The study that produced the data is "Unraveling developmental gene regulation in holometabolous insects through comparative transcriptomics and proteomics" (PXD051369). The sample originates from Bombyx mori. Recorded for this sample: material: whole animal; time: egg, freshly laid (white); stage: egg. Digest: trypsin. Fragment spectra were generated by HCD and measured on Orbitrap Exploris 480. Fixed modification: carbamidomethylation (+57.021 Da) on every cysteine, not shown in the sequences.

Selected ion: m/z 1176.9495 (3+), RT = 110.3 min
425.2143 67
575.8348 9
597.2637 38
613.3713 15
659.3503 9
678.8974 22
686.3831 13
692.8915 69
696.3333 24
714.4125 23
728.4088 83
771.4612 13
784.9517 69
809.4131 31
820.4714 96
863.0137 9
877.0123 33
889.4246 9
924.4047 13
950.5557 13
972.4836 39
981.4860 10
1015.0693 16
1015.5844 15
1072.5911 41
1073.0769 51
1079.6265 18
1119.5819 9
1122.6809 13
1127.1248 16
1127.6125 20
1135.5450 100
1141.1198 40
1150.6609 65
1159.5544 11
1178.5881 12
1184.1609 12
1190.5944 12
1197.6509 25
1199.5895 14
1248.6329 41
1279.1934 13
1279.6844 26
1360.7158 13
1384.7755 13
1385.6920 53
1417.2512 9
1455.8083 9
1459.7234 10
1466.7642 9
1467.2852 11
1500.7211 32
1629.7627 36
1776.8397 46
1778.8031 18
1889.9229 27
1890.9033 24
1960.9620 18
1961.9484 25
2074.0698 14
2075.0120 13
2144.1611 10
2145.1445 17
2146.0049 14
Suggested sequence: ILTERPQLQAPHALALFEDHIYYLVGDSYR
Probability: 99%
Molecular formula: C163H246N42O46
Monoisotopic mass: 3527.8201 Da
Bond coverage: 18 of 29
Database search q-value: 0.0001
Measured neutral mass: 3527.827 Da
Fragment assignments:
425.2143 67 y3+
575.8348 9 b10++
597.2637 38 y5+
613.3713 15 b5+
659.3503 9 unknown
678.8974 22 unknown
686.3831 13 unknown
692.8915 69 b12++
696.3333 24 y6+
714.4125 23 unknown
728.4088 83 b13++
771.4612 13 unknown
784.9517 69 b14++
809.4131 31 y7+
820.4714 96 b15++
863.0137 9 unknown
877.0123 33 b16++
889.4246 9 unknown
924.4047 13 unknown
950.5557 13 b17++
972.4836 39 y8+
981.4860 10 unknown
1015.0693 16 b18++
1015.5844 15 unknown
1072.5911 41 b19++
1073.0769 51 unknown
1079.6265 18 b9+
1119.5819 9 unknown
1122.6809 13 unknown
1127.1248 16 unknown
1127.6125 20 unknown
1135.5450 100 y9+
1141.1198 40 b20++
1150.6609 65 b10+
1159.5544 11 unknown
1178.5881 12 unknown
1184.1609 12 unknown
1190.5944 12 unknown
1197.6509 25 b21++
1199.5895 14 unknown
1248.6329 41 y10+
1279.1934 13 b22++
1279.6844 26 b22++ isotope
1360.7158 13 b23++
1384.7755 13 b12+
1385.6920 53 y11+
1417.2512 9 b24++
1455.8083 9 b13+
1459.7234 10 unknown
1466.7642 9 unknown
1467.2852 11 unknown
1500.7211 32 y12+
1629.7627 36 y13+
1776.8397 46 y14+
1778.8031 18 unknown
1889.9229 27 y15+
1890.9033 24 unknown
1960.9620 18 y16+
1961.9484 25 unknown
2074.0698 14 unknown
2075.0120 13 unknown
2144.1611 10 b19+
2145.1445 17 unknown
2146.0049 14 unknown